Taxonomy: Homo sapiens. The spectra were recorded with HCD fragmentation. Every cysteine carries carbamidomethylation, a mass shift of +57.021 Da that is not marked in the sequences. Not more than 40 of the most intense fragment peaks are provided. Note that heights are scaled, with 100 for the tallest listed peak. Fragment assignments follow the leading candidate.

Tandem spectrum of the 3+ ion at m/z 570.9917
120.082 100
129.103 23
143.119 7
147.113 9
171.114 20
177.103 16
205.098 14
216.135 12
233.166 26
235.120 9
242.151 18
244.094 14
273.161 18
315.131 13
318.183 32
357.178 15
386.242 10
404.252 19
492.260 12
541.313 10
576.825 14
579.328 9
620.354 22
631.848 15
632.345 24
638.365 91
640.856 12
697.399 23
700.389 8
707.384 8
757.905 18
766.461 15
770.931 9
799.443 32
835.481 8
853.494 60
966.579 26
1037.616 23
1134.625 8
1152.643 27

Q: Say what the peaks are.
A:
147.113  y1 +K
404.252  y4 +GTV
541.313  y5 +H
638.365  y6 +P
766.461  y7 +K
853.494  y8 +S
966.579  y9 +L
1037.616  y10 +A
1152.643  y11 +D
576.825  y11++
640.856  y12++ +Q
697.399  y13++ +L
770.931  y14++ +F
799.443  y15++ +G
171.114  b2 +IG
318.183  b3 +F
129.103  y1-H2O
386.242  y4-H2O
620.354  y6-H2O
835.481  y8-H2O
1134.625  y11-H2O
631.848  y12-H2O++
632.345  y12-NH3++
143.119  a2
177.103  int(GF-CO)
205.098  int(GF)
216.135  int(SK)
235.120  int(PH)
242.151  int(LQ)
244.094  int(QD)
315.131  int(QDA)
357.178  int(LQD)
492.260  int(PHGTV)
120.082  imm(F)

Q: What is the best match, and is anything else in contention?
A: IGFLQDALSKPHGTVK
ID confidence: almost certain
Alternatives: nothing close

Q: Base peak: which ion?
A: The peak at m/z 120.082 is assigned to imm(F), which represents the immonium ion of phenylalanine.

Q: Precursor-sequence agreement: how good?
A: The calculated m/z equals 570.9894; accordingly, the error equals +4.0 ppm.

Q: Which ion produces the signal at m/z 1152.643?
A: The peak at m/z 1152.643 is the ion y11, which here means the last 11 residues (DALSKPHGTVK), charge 1+.

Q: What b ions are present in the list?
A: b2 and b3.